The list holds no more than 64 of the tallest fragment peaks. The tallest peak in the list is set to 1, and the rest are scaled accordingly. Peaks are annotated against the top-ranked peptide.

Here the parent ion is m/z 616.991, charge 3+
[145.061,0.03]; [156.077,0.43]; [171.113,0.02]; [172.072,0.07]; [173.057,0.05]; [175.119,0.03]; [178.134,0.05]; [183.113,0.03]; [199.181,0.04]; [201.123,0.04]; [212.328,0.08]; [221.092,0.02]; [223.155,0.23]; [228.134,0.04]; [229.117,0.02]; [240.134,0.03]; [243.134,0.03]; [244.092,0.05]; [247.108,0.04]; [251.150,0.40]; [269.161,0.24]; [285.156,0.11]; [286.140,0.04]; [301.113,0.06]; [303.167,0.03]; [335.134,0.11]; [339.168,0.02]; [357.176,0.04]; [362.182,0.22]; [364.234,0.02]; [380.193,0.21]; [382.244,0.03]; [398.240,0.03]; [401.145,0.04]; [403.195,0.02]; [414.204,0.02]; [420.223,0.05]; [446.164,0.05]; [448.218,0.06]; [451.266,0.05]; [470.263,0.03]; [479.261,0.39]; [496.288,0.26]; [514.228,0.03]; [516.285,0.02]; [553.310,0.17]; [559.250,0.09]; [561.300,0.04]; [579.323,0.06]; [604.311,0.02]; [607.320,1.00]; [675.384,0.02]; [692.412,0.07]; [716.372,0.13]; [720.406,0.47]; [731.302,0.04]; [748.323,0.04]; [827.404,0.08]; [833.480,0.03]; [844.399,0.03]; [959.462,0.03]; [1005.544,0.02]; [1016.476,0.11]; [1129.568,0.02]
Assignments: 156.077 = y1 +H | 269.161 = y2 +L | 382.244 = y3 +I | 496.288 = y4 +N | 553.310 = y5 +G | 716.372 = y6 +Y | 959.462 = y8 +DQ | 1016.476 = y9 +G | 1129.568 = y10 +L | 251.150 = b2 +HI | 380.193 = b3 +E | 479.261 = b4 +V | 240.134 = b4²⁺ | 607.320 = b5 +Q | 720.406 = b6 +I | 833.480 = b7 +L | 1005.544 = b9 +GD | 364.234 = y3-H2O | 827.404 = y7-NH3 | 414.204 = y7-NH3²⁺ | 362.182 = b3-H2O | 223.155 = a2 | 451.266 = a4 | 579.323 = a5 | 692.412 = a6 | 145.061 = int. GD-CO | 171.113 = int. LG | 172.072 = int. GN | 173.057 = int. GD | 201.123 = int. EV-CO | 221.092 = int. YG | 228.134 = int. VQ | 229.117 = int. EV | 243.134 = int. IE | 244.092 = int. DQ | 285.156 = int. GNI | 286.140 = int. LGD | 301.113 = int. GDQ | 335.134 = int. YGN | 339.168 = int. EVQ-H2O | 357.176 = int. EVQ | 398.240 = int. GNIL | 448.218 = int. YGNI | 470.263 = int. IEVQ
Top hit: HIEVQILGDQYGNILH, 99%
PTMs: none; Formula: C83H129N23O25; Calculated mass: 1847.9530 Da; Share of listed intensity explained: 88%; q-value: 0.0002; Protein: Pyruvate carboxylase, mitochondrial (PC, P11498); Residues: 244-259; Taxon: Homo sapiens; Peptide ends: one end was not made by the enzyme

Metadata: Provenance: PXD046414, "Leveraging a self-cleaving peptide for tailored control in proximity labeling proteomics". Taxon: Homo sapiens. Recorded for this sample: material: cells; extract: streptavidin pull-down of biotinylated proteins. Enzymatic digestion was performed using trypsin. The spectra were recorded on Q Exactive HF. The software merged each recognised isotope cluster into one peak at charge 1.